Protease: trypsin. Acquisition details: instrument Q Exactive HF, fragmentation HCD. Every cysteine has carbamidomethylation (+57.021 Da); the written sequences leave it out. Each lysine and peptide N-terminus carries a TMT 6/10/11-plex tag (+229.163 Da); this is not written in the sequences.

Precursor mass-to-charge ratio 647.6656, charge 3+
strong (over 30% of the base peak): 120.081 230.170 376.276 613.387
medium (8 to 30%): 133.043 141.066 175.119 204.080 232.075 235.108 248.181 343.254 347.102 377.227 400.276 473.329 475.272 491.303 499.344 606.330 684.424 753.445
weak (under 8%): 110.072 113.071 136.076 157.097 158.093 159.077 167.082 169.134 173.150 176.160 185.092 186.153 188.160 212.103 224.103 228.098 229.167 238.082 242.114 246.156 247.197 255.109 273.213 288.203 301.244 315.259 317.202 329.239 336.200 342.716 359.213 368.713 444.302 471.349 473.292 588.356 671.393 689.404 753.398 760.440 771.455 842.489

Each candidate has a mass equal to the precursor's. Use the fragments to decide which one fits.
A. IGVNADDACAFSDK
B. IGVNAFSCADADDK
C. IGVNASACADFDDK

Option: C; peptide: IGVNASACADFDDK.

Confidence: 99%
Assignments:
376.28,y1
491.30,y2
246.16,y2 2+
606.33,y3
753.40,y4
343.25,b1
400.28,b2
499.34,b3
613.39,b4
684.42,b5
771.46,b6
842.49,b7
473.29,y2-H2O
753.45,b6-H2O
315.26,a1
471.35,a3
141.07,internal-AS-H2O
157.10,internal-GV
159.08,internal-AS
204.08,internal-AC-CO
232.08,internal-AC
347.10,internal-CAD
120.08,imm F
133.04,imm C(cam)
230.17,tag ion